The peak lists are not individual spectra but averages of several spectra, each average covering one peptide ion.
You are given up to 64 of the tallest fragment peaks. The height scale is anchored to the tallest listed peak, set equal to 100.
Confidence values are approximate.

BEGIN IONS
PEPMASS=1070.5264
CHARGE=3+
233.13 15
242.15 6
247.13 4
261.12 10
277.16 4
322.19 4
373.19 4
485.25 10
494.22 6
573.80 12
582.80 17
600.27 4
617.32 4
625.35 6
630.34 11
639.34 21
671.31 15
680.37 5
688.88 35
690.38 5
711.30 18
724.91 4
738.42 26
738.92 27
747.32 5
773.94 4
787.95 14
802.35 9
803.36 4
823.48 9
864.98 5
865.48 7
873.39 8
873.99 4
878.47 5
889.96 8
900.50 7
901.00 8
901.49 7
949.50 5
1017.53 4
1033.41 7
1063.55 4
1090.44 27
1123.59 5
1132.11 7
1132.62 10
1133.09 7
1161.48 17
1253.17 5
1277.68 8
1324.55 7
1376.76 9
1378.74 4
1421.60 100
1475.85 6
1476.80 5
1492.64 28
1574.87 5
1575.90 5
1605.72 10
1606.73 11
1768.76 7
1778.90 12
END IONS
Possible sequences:
  TIVVVATASESAALQYLAPYAGC[Carbamidomethyl]AMGEYFR | 0.90
Modified residues: carbamidomethylation on C23
Theoretical neutral mass: 3208.5573 Da
Cleavages seen: 13 of 29
Ions assigned: y2 at 322.19; y3 at 485.25; y5 at 671.31; y12++ at 711.30; y6 at 802.35; y14++ at 803.36; y7 at 873.39; y8 at 1033.41; y9 at 1090.44; y10 at 1161.48; y11 at 1324.55; y12 at 1421.60; y13 at 1492.64; y14 at 1605.72; y14 13C at 1606.73; y15 at 1768.76

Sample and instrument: This one is from Escherichia coli. Ion dissociation was performed by HCD.